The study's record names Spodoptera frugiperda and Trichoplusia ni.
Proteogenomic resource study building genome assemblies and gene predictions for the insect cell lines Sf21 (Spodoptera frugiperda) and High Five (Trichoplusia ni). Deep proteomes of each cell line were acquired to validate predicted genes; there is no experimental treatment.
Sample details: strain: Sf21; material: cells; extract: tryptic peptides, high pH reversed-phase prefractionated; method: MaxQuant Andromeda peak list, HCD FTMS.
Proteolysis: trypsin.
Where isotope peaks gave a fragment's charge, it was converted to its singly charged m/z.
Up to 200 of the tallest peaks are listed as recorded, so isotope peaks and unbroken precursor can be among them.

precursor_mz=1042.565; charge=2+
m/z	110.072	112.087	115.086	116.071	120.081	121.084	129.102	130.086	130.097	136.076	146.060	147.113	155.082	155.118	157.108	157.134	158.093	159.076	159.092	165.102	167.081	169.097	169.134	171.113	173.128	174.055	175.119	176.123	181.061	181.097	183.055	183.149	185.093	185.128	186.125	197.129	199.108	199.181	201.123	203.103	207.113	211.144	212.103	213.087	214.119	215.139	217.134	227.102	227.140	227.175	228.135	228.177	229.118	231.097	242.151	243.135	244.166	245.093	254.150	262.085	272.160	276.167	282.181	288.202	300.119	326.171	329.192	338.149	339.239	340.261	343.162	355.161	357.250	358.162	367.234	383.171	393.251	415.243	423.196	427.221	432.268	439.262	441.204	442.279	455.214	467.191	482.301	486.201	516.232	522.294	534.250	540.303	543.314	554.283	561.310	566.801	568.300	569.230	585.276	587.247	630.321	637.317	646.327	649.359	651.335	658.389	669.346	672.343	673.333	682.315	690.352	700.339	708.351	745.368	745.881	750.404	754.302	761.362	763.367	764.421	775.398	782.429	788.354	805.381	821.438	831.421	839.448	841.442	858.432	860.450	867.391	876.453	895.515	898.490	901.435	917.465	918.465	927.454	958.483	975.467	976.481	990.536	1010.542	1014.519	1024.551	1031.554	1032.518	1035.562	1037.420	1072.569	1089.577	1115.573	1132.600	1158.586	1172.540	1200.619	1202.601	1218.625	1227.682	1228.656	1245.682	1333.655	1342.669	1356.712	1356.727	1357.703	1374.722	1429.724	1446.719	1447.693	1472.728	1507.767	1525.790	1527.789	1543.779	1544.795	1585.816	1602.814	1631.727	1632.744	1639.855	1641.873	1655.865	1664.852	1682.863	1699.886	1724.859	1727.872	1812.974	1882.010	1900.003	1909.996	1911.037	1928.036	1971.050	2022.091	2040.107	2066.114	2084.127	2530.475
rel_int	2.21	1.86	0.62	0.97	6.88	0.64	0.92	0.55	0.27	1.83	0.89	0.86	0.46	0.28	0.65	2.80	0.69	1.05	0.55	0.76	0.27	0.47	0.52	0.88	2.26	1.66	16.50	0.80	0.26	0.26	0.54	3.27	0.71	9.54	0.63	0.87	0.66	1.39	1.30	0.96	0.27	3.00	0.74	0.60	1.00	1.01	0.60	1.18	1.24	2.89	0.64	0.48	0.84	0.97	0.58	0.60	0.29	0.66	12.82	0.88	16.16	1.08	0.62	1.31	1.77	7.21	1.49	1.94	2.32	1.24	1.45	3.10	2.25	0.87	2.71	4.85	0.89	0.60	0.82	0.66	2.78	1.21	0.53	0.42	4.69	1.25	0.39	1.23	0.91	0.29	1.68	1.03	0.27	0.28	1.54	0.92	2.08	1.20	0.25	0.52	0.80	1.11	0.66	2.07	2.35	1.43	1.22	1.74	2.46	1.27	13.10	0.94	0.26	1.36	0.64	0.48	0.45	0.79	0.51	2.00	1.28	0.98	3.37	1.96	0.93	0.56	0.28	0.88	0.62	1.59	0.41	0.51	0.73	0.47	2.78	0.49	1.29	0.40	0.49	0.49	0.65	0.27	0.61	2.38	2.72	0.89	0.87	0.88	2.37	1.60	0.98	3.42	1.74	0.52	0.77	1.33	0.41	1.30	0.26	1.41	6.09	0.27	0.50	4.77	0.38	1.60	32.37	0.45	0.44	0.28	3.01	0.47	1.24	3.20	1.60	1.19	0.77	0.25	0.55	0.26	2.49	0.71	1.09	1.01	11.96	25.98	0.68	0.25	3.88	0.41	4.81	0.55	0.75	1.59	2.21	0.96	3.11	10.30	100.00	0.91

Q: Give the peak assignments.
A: y1 +R = 175.119, y3 +TR = 432.268, y4 +E = 561.310, y5 +E = 690.352, y6 +D = 805.381, y7 +I = 918.465, y8 +L = 1031.554, y9 +T = 1132.600, y9²⁺ = 566.801, y10 +L = 1245.682, y11 +E = 1374.722, y14 +PLD = 1699.886, y15 +L = 1812.974, y16 +S = 1900.003, y17 +A = 1971.050, b2 +LA = 185.128, b3 +S = 272.160, b5 +LP = 482.301, b8 +LDE = 839.448, b17 = 1909.996, y1-H2O = 157.108, y1-NH3 = 158.093, y3-NH3 = 415.243, y5-H2O = 672.343, y5-NH3 = 673.333, y6-NH3 = 788.354, y7-NH3 = 901.435, y8-NH3 = 1014.519, y9-NH3 = 1115.573, y10-NH3 = 1228.656, y11-H2O = 1356.712, y12-NH3 = 1472.728, y13-NH3 = 1585.816, y14-NH3 = 1682.863, y14-H2O²⁺ = 841.442, b3-H2O = 254.150, b4-H2O = 367.234, b8-H2O = 821.438, a2 = 157.134, a3 = 244.166, a17 = 1882.010, parent = 2084.127, internal-AS = 159.076, internal-SL-CO = 173.128, internal-LP-CO = 183.149, internal-LT-H2O = 197.129, internal-LI-CO = 199.181, internal-SL = 201.123, internal-ET-CO = 203.103, internal-LP = 211.144, internal-ET-H2O = 213.087, internal-LT = 215.139, internal-LI = 227.175, internal-LD = 229.118, internal-ET = 231.097, internal-EL = 243.135, internal-PLD = 326.171, internal-LDE = 358.162, internal-PLDE = 455.214, internal-PLDEL = 568.300, internal-PLDELT = 669.346, Imm-R-NH3 = 112.087, y1 M+1 = 176.123, internal-LI M+1 = 228.177

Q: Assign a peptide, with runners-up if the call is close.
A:
  LASLPLDELTLIDEETRR: 0.99